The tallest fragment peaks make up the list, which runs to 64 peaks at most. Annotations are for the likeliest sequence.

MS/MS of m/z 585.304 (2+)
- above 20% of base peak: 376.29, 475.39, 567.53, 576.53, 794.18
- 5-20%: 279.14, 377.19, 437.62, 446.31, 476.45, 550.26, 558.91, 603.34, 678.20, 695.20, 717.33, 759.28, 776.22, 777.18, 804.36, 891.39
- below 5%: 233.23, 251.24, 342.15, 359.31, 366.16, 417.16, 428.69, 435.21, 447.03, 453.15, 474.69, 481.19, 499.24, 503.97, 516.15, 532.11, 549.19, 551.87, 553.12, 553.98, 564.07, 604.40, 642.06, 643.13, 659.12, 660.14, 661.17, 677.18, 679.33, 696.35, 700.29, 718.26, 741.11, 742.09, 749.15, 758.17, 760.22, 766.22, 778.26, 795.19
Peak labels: y1 = 376.29, p-H2O++ = 576.53, y2 = 475.39, b7 = 794.18, y6++ = 446.31, y3 = 603.34, b6 = 695.20, b6-NH3 = 678.20, b7-NH3 = 777.18, y4 = 717.33, b7-H2O = 776.22, y1 M+1 = 377.19, y5 = 804.36, y6 = 891.39, y2 M+1 = 476.45, b5-NH3 = 550.26, b2 = 279.14, b3 = 366.16, b7 M+1 = 795.19, b6-H2O = 677.18, b4-H2O = 435.21, b5-H2O = 549.19, b4 = 453.15, b7-NH3 M+1 = 778.26, y4 M+1 = 718.26, b6-NH3 M+1 = 679.33, b6 M+1 = 696.35, y3 M+1 = 604.40
Candidate sequences:
#1 YDSSNQVK[TMT6plex] [99%]
Elemental formula: C47[13C]4H81N12[15N]O18 | Protein match: Methyl-CpG-binding domain protein 3 (Mbd3, Q9Z2D8) | Species: Mus musculus | Observed mass: 1168.593 Da

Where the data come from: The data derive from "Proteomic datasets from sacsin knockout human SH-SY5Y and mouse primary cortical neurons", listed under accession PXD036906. Species of origin: Mus musculus. For digestion, trypsin was used. Fragmentation by CID. Fragment masses are of low resolution, good to about 0.5 m/z.